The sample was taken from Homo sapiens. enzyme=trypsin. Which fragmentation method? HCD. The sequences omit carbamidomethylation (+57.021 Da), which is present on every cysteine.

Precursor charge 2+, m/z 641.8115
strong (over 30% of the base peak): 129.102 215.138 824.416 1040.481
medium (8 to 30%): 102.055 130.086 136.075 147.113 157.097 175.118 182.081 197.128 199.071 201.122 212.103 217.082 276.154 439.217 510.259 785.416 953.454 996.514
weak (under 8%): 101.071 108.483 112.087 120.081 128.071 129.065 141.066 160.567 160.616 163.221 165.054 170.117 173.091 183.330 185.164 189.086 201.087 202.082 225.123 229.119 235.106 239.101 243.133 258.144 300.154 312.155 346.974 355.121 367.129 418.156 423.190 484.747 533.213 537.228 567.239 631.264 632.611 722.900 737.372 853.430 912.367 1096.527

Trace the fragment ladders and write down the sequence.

The neutral mass calculated from the precursor m/z 641.8115 and charge 2+ is 1281.608 Da.

y series read C-terminus first; origin at water plus a proton (19.018):
y1 147.113: +128.095 = K
y2 276.154: +129.041 = E
y3 439.217: +163.063 = Y
y4 510.259: +71.042 = A
y6 737.372: +227.113 = possibly L/I + N, or Q + V (order not shown)
y7 824.416: +87.044 = S
y8 953.454: +129.038 = E
y9 1040.481: +87.027 = S
Last y ion to MH+: 242.13 = possibly E + L/I, or K + N (order not shown)

Partial sequence: [242.13 Da]SES[227.113 Da]AYEK.

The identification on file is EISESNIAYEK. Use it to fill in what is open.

EI accounts for the 242.13 gap (calc. 242.127).
NI accounts for the 227.113 gap (calc. 227.127).
Total: 1281.609 Da calculated, 1281.608 Da from the precursor.

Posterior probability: 0.99
Peak assignments:
- y1, 147.113
- y2, 276.154
- y3, 439.217
- y4, 510.259
- y6, 737.372
- y7, 824.416
- y8, 953.454
- y9, 1040.481
- b2, 243.133
- y1-H2O, 129.102
- y1-NH3, 130.086
- y2-H2O, 258.144
- b2-H2O, 225.123
- b3-H2O, 312.155
- a1, 102.055
- a2, 215.138
- SE-CO internal, 189.086
- SE-H2O internal, 199.071
- IS internal, 201.122
- SN internal, 202.082
- SE internal, 217.082
- AY internal, 235.106
- SESN internal, 418.156
- immonium Y, 136.075